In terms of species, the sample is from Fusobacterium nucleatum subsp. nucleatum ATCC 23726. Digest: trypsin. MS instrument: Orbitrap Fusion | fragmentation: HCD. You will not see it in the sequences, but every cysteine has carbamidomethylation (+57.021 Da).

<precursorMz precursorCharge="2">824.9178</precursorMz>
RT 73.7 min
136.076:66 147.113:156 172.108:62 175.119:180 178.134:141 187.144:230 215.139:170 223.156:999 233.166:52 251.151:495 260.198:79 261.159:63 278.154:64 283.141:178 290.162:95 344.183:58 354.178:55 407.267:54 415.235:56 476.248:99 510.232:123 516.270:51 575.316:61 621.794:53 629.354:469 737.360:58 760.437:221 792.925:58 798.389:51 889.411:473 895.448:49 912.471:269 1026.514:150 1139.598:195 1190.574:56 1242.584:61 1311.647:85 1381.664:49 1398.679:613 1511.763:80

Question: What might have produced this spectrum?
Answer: {"HISGDINPADLGFHR": "99%"}

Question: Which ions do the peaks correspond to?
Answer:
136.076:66 [unassigned] 147.113:156 [unassigned] 172.108:62 [unassigned] 175.119:180 [y1] 178.134:141 [unassigned] 187.144:230 [unassigned] 215.139:170 [unassigned] 223.156:999 [a2] 233.166:52 [unassigned] 251.151:495 [b2] 260.198:79 [unassigned] 261.159:63 [unassigned] 278.154:64 [unassigned] 283.141:178 [int(NPA)] 290.162:95 [unassigned] 344.183:58 [unassigned] 354.178:55 [unassigned] 407.267:54 [unassigned] 415.235:56 [unassigned] 476.248:99 [unassigned] 510.232:123 [b5] 516.270:51 [y4] 575.316:61 [unassigned] 621.794:53 [unassigned] 629.354:469 [y5] 737.360:58 [b7] 760.437:221 [unassigned] 792.925:58 [unassigned] 798.389:51 [y7-17] 889.411:473 [unassigned] 895.448:49 [y8-17] 912.471:269 [y8] 1026.514:150 [y9] 1139.598:195 [y10] 1190.574:56 [b12] 1242.584:61 [unassigned] 1311.647:85 [y12] 1381.664:49 [y13-17] 1398.679:613 [y13] 1511.763:80 [y14]
Probable co-eluting peptide: TIEIDGEDVVVSQGGK (2+), giving 147.113 y1 | 215.139 b2 | 261.159 y3 | 344.183 b3 | 476.248 y5 | 575.316 y6